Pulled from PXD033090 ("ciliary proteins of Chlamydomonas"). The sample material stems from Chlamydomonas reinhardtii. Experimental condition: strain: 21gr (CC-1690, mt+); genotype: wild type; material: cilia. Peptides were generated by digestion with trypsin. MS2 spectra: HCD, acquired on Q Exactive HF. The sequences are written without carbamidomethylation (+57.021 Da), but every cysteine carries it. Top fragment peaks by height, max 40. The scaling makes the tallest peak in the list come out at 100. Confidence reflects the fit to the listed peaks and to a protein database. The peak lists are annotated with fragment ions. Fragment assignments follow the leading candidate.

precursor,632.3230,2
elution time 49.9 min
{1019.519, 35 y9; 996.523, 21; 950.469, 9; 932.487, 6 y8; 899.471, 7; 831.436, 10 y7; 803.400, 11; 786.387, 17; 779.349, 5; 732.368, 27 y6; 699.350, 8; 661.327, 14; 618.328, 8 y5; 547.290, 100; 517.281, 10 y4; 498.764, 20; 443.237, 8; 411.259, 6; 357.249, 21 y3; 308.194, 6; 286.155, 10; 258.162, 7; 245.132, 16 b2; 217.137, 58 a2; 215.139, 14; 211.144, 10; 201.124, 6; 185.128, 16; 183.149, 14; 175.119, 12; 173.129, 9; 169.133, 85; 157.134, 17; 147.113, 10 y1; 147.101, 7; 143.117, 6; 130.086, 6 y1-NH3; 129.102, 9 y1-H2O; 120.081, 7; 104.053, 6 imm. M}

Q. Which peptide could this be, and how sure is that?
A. LMSTVNTCPIK, probability 0.90
Probable co-eluting peptide: GLPPLSGQAPGGGR (2+), giving y1 at 175.119 | y5 at 443.237 | y8 at 699.350 | y9 at 786.387 | y10 at 899.471 | y11 at 996.523